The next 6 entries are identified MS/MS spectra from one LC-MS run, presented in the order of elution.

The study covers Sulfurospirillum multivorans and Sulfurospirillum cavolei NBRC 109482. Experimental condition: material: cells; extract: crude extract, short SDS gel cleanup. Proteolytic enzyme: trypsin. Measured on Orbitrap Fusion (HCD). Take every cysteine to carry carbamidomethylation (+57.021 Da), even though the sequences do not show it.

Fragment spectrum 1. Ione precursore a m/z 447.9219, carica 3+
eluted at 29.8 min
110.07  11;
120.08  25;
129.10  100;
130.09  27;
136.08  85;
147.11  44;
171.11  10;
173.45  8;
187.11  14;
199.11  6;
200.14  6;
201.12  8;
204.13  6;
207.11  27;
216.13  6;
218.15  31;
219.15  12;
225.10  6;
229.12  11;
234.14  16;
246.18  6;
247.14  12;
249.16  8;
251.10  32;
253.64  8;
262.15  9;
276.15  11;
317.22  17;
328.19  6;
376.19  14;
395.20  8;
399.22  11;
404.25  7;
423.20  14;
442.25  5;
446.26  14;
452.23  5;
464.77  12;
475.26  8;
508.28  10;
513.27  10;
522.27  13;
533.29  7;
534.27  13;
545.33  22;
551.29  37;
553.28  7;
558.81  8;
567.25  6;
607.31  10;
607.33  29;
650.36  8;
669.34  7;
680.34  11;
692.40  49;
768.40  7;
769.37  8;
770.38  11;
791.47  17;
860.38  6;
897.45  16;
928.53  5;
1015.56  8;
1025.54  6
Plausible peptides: {"KPTSHVFVEVAK": "99%"}
Fragment matches:
110.07  11 "imm H";
120.08  25 "imm F";
129.10  100 "y1-H2O";
130.09  27 "y1-NH3";
136.08  85 "?";
147.11  44 "y1";
171.11  10 "internal VA";
173.45  8 "?";
187.11  14 "?";
199.11  6 "b4-NH3 2+";
200.14  6 "y2-H2O";
201.12  8 "y2-NH3";
204.13  6 "?";
207.11  27 "?";
216.13  6 "?";
218.15  31 "y2";
219.15  12 "internal VF-CO";
225.10  6 "internal SH";
229.12  11 "internal VE";
234.14  16 "?";
246.18  6 "?";
247.14  12 "internal VF";
249.16  8 "?";
251.10  32 "?";
253.64  8 "?";
262.15  9 "?";
276.15  11 "b5 2+";
317.22  17 "y3";
328.19  6 "internal VEV";
376.19  14 "internal FVE";
395.20  8 "?";
399.22  11 "b7 2+";
404.25  7 "?";
423.20  14 "internal PTSH";
442.25  5 "parent-NH3 3+";
446.26  14 "y4";
452.23  5 "?";
464.77  12 "y8 2+";
475.26  8 "internal VFVE";
508.28  10 "y9 2+";
513.27  10 "b9 2+";
522.27  13 "internal PTSHV";
533.29  7 "?";
534.27  13 "b5-NH3";
545.33  22 "y5";
551.29  37 "b5";
553.28  7 "?";
558.81  8 "y10 2+";
567.25  6 "?";
607.31  10 "?";
607.33  29 "y11 2+";
650.36  8 "b6";
669.34  7 "internal PTSHVF";
680.34  11 "?";
692.40  49 "y6";
768.40  7 "?";
769.37  8 "?";
770.38  11 "?";
791.47  17 "y7";
860.38  6 "?";
897.45  16 "?";
928.53  5 "y8";
1015.56  8 "y9";
1025.54  6 "b9"

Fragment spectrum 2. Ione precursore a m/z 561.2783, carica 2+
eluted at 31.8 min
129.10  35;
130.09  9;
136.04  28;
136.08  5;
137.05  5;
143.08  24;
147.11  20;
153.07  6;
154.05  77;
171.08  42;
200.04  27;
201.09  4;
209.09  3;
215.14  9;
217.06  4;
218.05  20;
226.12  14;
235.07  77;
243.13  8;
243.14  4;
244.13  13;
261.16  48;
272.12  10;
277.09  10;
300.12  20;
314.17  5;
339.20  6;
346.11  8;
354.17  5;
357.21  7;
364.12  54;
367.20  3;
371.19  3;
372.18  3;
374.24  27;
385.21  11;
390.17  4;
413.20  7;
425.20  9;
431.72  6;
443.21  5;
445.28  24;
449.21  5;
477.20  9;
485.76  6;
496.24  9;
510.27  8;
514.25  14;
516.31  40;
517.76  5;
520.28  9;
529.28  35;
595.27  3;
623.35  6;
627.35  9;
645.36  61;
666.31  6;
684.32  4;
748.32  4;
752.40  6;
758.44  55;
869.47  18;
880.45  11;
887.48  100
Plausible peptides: {"SM[+15.9949]ELEAALNK": "99%"}
Fragment matches:
129.10  35 "y1-H2O";
130.09  9 "y1-NH3";
136.04  28 "?";
136.08  5 "?";
137.05  5 "?";
143.08  24 "internal AA";
147.11  20 "y1";
153.07  6 "?";
154.05  77 "?";
171.08  42 "b2-CH4SO";
200.04  27 "?";
201.09  4 "internal EA";
209.09  3 "?";
215.14  9 "internal EL-CO";
217.06  4 "b2-H2O";
218.05  20 "?";
226.12  14 "?";
235.07  77 "b2";
243.13  8 "internal EL";
243.14  4 "y2-H2O";
244.13  13 "y2-NH3";
261.16  48 "y2";
272.12  10 "internal EAA";
277.09  10 "internal M[+15.9949]E";
300.12  20 "b3-CH4SO";
314.17  5 "internal LEA";
339.20  6 "?";
346.11  8 "b3-H2O";
354.17  5 "internal ELE-H2O";
357.21  7 "y3-NH3";
364.12  54 "b3";
367.20  3 "?";
371.19  3 "?";
372.18  3 "internal ELE";
374.24  27 "y3";
385.21  11 "internal LEAA";
390.17  4 "internal M[+15.9949]EL";
413.20  7 "b4-CH4SO";
425.20  9 "?";
431.72  6 "?";
443.21  5 "internal ELEA";
445.28  24 "y4";
449.21  5 "a4";
477.20  9 "b4";
485.76  6 "y9-CH4SO 2+";
496.24  9 "?";
510.27  8 "?";
514.25  14 "?";
516.31  40 "y5";
517.76  5 "y9 2+";
520.28  9 "?";
529.28  35 "parent-CH4SO 2+";
595.27  3 "?";
623.35  6 "?";
627.35  9 "y6-H2O";
645.36  61 "y6";
666.31  6 "?";
684.32  4 "b7-CH4SO";
748.32  4 "b7";
752.40  6 "?";
758.44  55 "y7";
869.47  18 "y8-H2O";
880.45  11 "?";
887.48  100 "y8"

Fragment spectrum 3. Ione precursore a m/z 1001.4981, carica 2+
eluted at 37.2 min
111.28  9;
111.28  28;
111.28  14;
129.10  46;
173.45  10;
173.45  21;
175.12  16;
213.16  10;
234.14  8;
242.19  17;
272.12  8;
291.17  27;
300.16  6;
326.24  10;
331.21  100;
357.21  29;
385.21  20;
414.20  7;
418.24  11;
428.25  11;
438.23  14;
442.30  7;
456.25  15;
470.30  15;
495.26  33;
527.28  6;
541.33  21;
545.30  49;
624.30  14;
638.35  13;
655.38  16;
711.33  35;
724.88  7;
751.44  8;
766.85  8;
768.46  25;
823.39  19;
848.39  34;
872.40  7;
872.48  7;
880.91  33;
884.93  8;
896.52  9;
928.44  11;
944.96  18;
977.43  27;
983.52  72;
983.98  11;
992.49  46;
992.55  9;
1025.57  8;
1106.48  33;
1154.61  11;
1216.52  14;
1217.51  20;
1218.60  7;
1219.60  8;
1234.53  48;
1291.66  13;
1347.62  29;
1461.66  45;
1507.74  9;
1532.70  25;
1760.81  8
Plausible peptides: {"LKDLANIQEEHSEGFGSK": "99%"}
Fragment matches:
111.28  9 "?";
111.28  28 "?";
111.28  14 "?";
129.10  46 "y1-H2O";
173.45  10 "?";
173.45  21 "?";
175.12  16 "?";
213.16  10 "?";
234.14  8 "y2";
242.19  17 "b2";
272.12  8 "?";
291.17  27 "y3";
300.16  6 "internal DLA";
326.24  10 "?";
331.21  100 "?";
357.21  29 "b3";
385.21  20 "?";
414.20  7 "internal DLAN";
418.24  11 "?";
428.25  11 "internal KDLA";
438.23  14 "y4";
442.30  7 "a4";
456.25  15 "?";
470.30  15 "b4";
495.26  33 "y5";
527.28  6 "?";
541.33  21 "b5";
545.30  49 "?";
624.30  14 "y6";
638.35  13 "b6-NH3";
655.38  16 "b6";
711.33  35 "y7";
724.88  7 "?";
751.44  8 "b7-NH3";
766.85  8 "y14 2+";
768.46  25 "b7";
823.39  19 "y15 2+";
848.39  34 "y8";
872.40  7 "y16-NH3 2+";
872.48  7 "?";
880.91  33 "y16 2+";
884.93  8 "b16 2+";
896.52  9 "b8";
928.44  11 "b17 2+";
944.96  18 "y17 2+";
977.43  27 "y9";
983.52  72 "?";
983.98  11 "?";
992.49  46 "parent-H2O 2+";
992.55  9 "?";
1025.57  8 "b9";
1106.48  33 "y10";
1154.61  11 "b10";
1216.52  14 "y11-H2O";
1217.51  20 "y11-NH3";
1218.60  7 "?";
1219.60  8 "?";
1234.53  48 "y11";
1291.66  13 "b11";
1347.62  29 "y12";
1461.66  45 "y13";
1507.74  9 "b13";
1532.70  25 "y14";
1760.81  8 "y16"

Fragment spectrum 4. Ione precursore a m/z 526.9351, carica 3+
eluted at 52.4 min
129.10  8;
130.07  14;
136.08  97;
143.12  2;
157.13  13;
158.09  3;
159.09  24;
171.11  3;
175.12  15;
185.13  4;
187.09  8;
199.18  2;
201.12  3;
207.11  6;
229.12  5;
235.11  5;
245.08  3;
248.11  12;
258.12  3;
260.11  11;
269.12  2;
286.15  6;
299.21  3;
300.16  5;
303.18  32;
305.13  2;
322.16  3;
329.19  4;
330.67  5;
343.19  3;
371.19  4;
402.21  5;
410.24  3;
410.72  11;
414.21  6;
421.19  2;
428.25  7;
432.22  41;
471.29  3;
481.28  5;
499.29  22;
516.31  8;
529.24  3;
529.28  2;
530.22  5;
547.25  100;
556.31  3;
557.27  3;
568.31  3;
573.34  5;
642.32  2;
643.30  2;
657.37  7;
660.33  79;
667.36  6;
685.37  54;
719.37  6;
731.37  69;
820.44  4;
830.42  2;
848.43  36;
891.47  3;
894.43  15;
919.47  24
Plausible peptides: {"KGLEAWYALDEQR": "99%"}
Fragment matches:
129.10  8 "?";
130.07  14 "?";
136.08  97 "imm Y";
143.12  2 "internal GL-CO";
157.13  13 "internal AL-CO";
158.09  3 "y1-NH3";
159.09  24 "imm W";
171.11  3 "internal GL";
175.12  15 "y1";
185.13  4 "internal AL";
187.09  8 "?";
199.18  2 "?";
201.12  3 "internal LD-CO";
207.11  6 "internal YA-CO";
229.12  5 "internal LD";
235.11  5 "internal YA";
245.08  3 "internal DE";
248.11  12 "?";
258.12  3 "internal AW";
260.11  11 "?";
269.12  2 "?";
286.15  6 "y2-NH3";
299.21  3 "b3";
300.16  5 "internal GLE";
303.18  32 "y2";
305.13  2 "?";
322.16  3 "y5-NH3 2+";
329.19  4 "?";
330.67  5 "y5 2+";
343.19  3 "b6 2+";
371.19  4 "internal GLEA";
402.21  5 "?";
410.24  3 "b4-H2O";
410.72  11 "?";
414.21  6 "y3-H2O";
421.19  2 "internal AWY";
428.25  7 "b4";
432.22  41 "y3";
471.29  3 "a5";
481.28  5 "b5-H2O";
499.29  22 "b5";
516.31  8 "?";
529.24  3 "y4-H2O";
529.28  2 "?";
530.22  5 "y4-NH3";
547.25  100 "y4";
556.31  3 "?";
557.27  3 "?";
568.31  3 "?";
573.34  5 "?";
642.32  2 "y5-H2O";
643.30  2 "y5-NH3";
657.37  7 "a6";
660.33  79 "y5";
667.36  6 "b6-H2O";
685.37  54 "b6";
719.37  6 "?";
731.37  69 "y6";
820.44  4 "a7";
830.42  2 "b7-H2O";
848.43  36 "b7";
891.47  3 "a8";
894.43  15 "y7";
919.47  24 "b8"

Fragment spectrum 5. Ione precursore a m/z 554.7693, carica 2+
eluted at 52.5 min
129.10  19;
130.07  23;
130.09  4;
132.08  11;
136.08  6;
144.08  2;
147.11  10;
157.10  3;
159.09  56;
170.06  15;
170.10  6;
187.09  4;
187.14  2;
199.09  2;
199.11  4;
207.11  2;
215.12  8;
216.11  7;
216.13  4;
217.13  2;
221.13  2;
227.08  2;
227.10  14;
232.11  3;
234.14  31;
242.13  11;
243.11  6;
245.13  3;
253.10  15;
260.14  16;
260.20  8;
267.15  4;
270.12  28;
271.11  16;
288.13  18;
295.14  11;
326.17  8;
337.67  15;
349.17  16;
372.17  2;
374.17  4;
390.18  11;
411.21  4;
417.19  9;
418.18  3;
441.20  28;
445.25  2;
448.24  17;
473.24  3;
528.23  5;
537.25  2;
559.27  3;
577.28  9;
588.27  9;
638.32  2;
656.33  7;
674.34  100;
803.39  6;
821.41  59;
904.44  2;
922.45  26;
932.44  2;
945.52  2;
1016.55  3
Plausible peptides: {"WTFPEVDSK": "99%"}
Fragment matches:
129.10  19 "y1-H2O";
130.07  23 "?";
130.09  4 "y1-NH3";
132.08  11 "?";
136.08  6 "?";
144.08  2 "?";
147.11  10 "y1";
157.10  3 "?";
159.09  56 "imm W";
170.06  15 "?";
170.10  6 "?";
187.09  4 "?";
187.14  2 "?";
199.09  2 "?";
199.11  4 "internal PE-CO";
207.11  2 "?";
215.12  8 "?";
216.11  7 "y4-NH3 2+";
216.13  4 "y2-H2O";
217.13  2 "internal FP-CO";
221.13  2 "?";
227.08  2 "?";
227.10  14 "internal PE";
232.11  3 "?";
234.14  31 "y2";
242.13  11 "?";
243.11  6 "?";
245.13  3 "internal FP";
253.10  15 "?";
260.14  16 "a2";
260.20  8 "?";
267.15  4 "?";
270.12  28 "b2-H2O";
271.11  16 "?";
288.13  18 "b2";
295.14  11 "?";
326.17  8 "internal PEV";
337.67  15 "y6 2+";
349.17  16 "y3";
372.17  2 "?";
374.17  4 "internal FPE";
390.18  11 "?";
411.21  4 "y7 2+";
417.19  9 "b3-H2O";
418.18  3 "?";
441.20  28 "internal PEVD";
445.25  2 "?";
448.24  17 "y4";
473.24  3 "internal FPEV";
528.23  5 "internal PEVDS";
537.25  2 "?";
559.27  3 "y5-H2O";
577.28  9 "y5";
588.27  9 "?";
638.32  2 "?";
656.33  7 "y6-H2O";
674.34  100 "y6";
803.39  6 "y7-H2O";
821.41  59 "y7";
904.44  2 "y8-H2O";
922.45  26 "y8";
932.44  2 "?";
945.52  2 "?";
1016.55  3 "?"

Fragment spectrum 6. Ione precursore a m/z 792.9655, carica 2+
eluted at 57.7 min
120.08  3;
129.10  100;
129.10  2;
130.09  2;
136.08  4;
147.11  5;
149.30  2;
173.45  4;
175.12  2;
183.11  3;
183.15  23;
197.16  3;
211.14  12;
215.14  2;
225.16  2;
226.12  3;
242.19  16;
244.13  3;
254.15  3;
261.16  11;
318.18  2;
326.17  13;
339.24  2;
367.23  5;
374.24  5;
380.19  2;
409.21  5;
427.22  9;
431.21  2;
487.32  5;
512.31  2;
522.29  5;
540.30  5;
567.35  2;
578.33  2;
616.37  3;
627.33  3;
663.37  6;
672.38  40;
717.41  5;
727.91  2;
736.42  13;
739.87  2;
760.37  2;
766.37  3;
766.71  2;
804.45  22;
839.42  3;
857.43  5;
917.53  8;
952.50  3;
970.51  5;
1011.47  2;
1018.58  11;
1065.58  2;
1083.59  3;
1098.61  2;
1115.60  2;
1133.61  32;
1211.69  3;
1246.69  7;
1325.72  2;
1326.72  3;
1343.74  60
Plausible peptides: {"IKPIDTISTELLNK": "99%"}
Fragment matches:
120.08  3 "?";
129.10  100 "y1-H2O";
129.10  2 "?";
130.09  2 "y1-NH3";
136.08  4 "?";
147.11  5 "y1";
149.30  2 "?";
173.45  4 "?";
175.12  2 "?";
183.11  3 "?";
183.15  23 "internal PI-CO";
197.16  3 "?";
211.14  12 "internal PI";
215.14  2 "internal TI";
225.16  2 "b2-NH3";
226.12  3 "?";
242.19  16 "b2";
244.13  3 "y2-NH3";
254.15  3 "?";
261.16  11 "y2";
318.18  2 "?";
326.17  13 "internal PID";
339.24  2 "b3";
367.23  5 "?";
374.24  5 "y3";
380.19  2 "?";
409.21  5 "?";
427.22  9 "internal PIDT";
431.21  2 "internal ISTE";
487.32  5 "y4";
512.31  2 "?";
522.29  5 "?";
540.30  5 "internal PIDTI";
567.35  2 "b5";
578.33  2 "?";
616.37  3 "y5";
627.33  3 "internal PIDTIS";
663.37  6 "y12-H2O 2+";
672.38  40 "y12 2+";
717.41  5 "y6";
727.91  2 "y13-NH3 2+";
736.42  13 "y13 2+";
739.87  2 "?";
760.37  2 "?";
766.37  3 "?";
766.71  2 "?";
804.45  22 "y7";
839.42  3 "?";
857.43  5 "?";
917.53  8 "y8";
952.50  3 "?";
970.51  5 "?";
1011.47  2 "?";
1018.58  11 "y9";
1065.58  2 "?";
1083.59  3 "?";
1098.61  2 "b10";
1115.60  2 "y10-H2O";
1133.61  32 "y10";
1211.69  3 "b11";
1246.69  7 "y11";
1325.72  2 "y12-H2O";
1326.72  3 "y12-NH3";
1343.74  60 "y12"